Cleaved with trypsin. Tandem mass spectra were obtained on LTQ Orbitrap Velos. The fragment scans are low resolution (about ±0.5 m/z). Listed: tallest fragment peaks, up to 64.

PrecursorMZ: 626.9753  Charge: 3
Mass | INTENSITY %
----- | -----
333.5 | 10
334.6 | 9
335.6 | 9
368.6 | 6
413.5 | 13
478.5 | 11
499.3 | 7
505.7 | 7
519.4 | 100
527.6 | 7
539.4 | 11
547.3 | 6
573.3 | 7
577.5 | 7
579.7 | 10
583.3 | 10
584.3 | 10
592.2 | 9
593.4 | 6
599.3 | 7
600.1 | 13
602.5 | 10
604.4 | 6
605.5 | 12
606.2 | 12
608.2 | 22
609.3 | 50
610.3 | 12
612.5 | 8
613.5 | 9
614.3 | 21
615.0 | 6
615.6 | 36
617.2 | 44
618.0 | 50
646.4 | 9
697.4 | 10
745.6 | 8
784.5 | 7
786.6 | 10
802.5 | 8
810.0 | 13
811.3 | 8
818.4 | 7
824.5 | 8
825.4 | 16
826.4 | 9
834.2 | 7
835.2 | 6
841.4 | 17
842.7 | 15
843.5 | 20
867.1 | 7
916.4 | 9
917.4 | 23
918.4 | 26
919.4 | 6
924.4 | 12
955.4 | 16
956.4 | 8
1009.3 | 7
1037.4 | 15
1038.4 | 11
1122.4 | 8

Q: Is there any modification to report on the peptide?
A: Yes, modified as follows: oxidation on M4.

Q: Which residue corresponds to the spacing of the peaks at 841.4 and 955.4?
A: The gap amounts to 114.0; the matching residue is asparagine (N) at residue mass 114.0.

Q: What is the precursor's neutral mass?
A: Using (m/z − 1.00728) × 3, the mass is 1877.904 Da.

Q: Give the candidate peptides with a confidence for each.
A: GHIM[+15.9949]EIQVNGGNSIHEK
Confidence: 99%

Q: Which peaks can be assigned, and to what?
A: 784.5: y7, 841.4: y8 +G, 955.4: y9 +N, 478.5: y9++, 786.6: y14++, 608.2: y16+++ +HI, 584.3: b5, 697.4: b6 +I, 825.4: b7 +Q, 924.4: b8 +V, 802.5: b15++, 867.1: b16++ +E, 539.4: b10-H2O++, 826.4: b7 iso1, 956.4: y9 iso1

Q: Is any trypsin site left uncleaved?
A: Count: 0.

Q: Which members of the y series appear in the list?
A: y7, y8, y9, y14 and y16.